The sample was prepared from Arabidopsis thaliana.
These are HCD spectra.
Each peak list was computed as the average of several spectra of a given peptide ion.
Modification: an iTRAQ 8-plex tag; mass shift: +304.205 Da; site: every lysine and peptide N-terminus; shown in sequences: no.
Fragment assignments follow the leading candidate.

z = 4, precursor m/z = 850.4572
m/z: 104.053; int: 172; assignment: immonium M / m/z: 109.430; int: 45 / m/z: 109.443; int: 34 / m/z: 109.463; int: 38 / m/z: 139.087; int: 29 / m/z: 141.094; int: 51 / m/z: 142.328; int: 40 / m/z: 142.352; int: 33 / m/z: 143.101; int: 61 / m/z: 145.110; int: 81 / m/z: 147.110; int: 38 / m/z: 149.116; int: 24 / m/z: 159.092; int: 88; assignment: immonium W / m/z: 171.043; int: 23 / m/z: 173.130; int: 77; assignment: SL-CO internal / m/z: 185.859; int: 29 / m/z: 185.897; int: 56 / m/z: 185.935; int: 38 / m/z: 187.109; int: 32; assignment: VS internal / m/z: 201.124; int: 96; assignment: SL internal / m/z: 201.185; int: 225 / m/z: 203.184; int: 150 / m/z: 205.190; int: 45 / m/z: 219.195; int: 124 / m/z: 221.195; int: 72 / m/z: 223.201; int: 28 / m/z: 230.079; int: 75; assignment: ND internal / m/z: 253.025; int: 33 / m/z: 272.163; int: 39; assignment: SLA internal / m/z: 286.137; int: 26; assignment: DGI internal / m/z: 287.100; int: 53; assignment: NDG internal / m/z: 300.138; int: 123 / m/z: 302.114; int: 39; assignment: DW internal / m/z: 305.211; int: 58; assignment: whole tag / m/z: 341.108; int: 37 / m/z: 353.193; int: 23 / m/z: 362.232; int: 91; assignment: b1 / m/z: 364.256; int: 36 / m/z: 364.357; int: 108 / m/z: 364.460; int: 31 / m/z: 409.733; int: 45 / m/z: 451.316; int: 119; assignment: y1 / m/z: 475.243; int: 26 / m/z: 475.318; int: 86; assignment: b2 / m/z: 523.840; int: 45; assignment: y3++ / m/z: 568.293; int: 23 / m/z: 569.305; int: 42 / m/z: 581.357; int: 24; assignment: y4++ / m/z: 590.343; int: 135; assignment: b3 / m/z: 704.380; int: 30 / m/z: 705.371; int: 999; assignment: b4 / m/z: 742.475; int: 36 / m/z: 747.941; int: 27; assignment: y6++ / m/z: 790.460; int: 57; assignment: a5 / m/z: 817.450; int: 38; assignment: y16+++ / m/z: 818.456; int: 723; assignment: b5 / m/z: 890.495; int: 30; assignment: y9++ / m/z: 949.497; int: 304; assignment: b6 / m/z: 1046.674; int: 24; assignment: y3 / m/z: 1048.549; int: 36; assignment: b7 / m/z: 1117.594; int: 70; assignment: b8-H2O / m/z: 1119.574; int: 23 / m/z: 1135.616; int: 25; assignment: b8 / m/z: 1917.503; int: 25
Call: GIDDIMVSLAANDGIDWFDYKK
Confidence in the match: 0.99
PTMs: only the fixed ones; Explained intensity: 65%; Bonds covered: 13 of 21; From protein: Ferredoxin--NADP reductase, leaf isozyme 2, chloroplastic (LFNR2, Q8W493); Protein positions: 335-356; Organism: Arabidopsis thaliana